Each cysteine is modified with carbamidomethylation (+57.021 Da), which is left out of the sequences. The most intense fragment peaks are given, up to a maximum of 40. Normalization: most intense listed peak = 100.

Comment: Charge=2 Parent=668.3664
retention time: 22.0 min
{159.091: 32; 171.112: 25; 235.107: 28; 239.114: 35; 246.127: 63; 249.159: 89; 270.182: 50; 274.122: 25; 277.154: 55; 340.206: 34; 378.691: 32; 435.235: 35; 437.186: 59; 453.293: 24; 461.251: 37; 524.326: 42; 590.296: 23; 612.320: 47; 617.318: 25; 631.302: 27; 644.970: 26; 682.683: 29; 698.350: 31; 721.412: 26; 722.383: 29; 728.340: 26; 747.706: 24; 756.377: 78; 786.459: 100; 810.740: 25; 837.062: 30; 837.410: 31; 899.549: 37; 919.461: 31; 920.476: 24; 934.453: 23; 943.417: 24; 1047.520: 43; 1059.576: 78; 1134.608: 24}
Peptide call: LYCIYVAIGQK(+8.01) 0.99
Chemical formula: C56[13C]6H98N12[15N]2O16S; Precursor mass error: +2.6 ppm; Intensity explained: 34%; Cleavages seen: 6 of 10; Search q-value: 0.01; Species: Homo sapiens; Neutral mass: 1334.718 Da
Peak labels: 340.21 is y3 | 453.29 is y4 | 524.33 is y5 | 786.46 is y7 | 899.55 is y8 | 1059.58 is y9 | 277.15 is b2 | 437.19 is b3 | 249.16 is a2

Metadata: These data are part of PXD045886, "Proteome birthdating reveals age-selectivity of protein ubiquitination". Organism(s): Homo sapiens. The sample: treatment: vehicle (DMSO). Enzyme: trypsin. Instrument: Orbitrap Fusion Lumos (fragmentation by HCD).